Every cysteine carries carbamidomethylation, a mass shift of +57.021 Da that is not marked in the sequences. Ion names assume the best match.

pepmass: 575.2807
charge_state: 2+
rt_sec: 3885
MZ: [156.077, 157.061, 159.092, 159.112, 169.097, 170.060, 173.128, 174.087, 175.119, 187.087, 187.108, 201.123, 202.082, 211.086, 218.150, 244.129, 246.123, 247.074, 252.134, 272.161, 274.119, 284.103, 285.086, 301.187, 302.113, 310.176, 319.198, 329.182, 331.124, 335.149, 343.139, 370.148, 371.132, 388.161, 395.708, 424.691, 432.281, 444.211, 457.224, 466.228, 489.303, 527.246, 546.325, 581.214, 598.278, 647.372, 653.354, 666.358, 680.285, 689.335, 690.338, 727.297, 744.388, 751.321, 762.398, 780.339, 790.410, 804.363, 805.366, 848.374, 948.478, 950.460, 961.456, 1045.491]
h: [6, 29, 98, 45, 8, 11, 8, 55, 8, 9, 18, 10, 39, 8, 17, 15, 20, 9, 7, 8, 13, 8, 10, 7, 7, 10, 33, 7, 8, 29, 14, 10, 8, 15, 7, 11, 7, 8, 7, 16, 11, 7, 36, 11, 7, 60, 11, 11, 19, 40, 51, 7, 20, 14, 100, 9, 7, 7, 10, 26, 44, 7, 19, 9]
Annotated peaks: immonium W = 159.092; a2 = 174.087; y2-NH3 = 201.123; b2 = 202.082; y2 = 218.150; int(SW-CO) = 246.123; int(GLT) = 272.161; int(SW) = 274.119; y3-H2O = 301.187; int(WD) = 302.113; y3 = 319.198; int(TGGL) = 329.182; int(DTGG) = 331.124; b3-H2O = 370.148; b3-NH3 = 371.132; b3 = 388.161; y4 = 432.281; y9-NH3 2+ = 466.228; y5 = 489.303; y6 = 546.325; y7 = 647.372; y8-H2O = 744.388; y8 = 762.398; y9 = 948.478
Matches: {"NSWDTGGLTAK": "confident"}
Modified residues: none
Theoretical neutral mass: 1148.5462 Da
Explained intensity: 54%
Bonds covered: 8 of 10
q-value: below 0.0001
From protein: Peptide/opine/nickel uptake family ABC transporter, periplasmic substrate-binding protein (SPO1543, Q5LT71)
Position in protein: 459-469
Neutral mass: 1148.547 Da

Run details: The study covers Alteromonas macleodii and Ruegeria pomeroyi DSS-3. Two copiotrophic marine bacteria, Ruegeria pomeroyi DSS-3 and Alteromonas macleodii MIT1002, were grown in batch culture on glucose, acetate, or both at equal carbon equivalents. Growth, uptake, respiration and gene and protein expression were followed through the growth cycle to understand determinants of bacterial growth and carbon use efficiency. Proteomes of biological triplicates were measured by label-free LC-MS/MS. The enzyme used for digestion was trypsin. The spectra were recorded on Orbitrap Fusion.